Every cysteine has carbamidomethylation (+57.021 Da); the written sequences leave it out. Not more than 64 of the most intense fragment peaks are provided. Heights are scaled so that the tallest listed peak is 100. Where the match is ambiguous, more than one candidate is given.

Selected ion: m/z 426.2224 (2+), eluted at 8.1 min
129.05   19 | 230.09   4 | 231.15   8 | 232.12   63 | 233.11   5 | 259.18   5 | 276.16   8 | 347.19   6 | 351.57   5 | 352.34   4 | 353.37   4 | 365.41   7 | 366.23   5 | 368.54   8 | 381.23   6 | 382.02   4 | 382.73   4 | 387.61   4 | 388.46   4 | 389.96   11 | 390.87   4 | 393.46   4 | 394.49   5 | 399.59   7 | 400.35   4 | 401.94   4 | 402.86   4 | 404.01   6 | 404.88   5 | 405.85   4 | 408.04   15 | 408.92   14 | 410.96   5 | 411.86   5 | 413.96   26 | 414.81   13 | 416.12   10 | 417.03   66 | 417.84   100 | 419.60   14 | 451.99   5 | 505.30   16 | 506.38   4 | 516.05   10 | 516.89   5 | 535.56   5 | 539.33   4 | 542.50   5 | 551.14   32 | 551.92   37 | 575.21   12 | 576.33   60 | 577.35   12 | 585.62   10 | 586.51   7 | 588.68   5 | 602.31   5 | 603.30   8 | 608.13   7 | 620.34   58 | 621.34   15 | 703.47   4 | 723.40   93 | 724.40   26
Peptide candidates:
  KFASADGR	0.99
PTMs: none; Molecular formula: C36H58N12O12; Calculated monoisotopic mass: 850.4297 Da; Precursor mass error: +0.6 ppm; Share of listed intensity explained: 46%; Species: Bacillus subtilis; Neutral mass: 850.430 Da; Stretches of unproven order: A3-D6, G7-R8
Assigned peaks: 232.12 y2; 259.18 b2-NH3; 276.16 b2; 417.03 p-H2O²⁺; 505.30 y5 or b5; 576.33 y6; 577.35 y6 M+1; 602.31 b6-H2O; 603.30 b6-NH3; 620.34 b6; 621.34 b6 M+1; 723.40 y7; 724.40 y7 M+1

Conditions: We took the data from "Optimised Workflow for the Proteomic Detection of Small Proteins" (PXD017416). The sample material stems from Bacillus subtilis subsp. subtilis str. 168. Sample details: strain: 168 trp+; material: cells (intracellular proteins); extract: Arg-C digest; method: LTQ Orbitrap Elite, CID. MS/MS fragmentation: CID. Fragment tolerance: 0.5 m/z.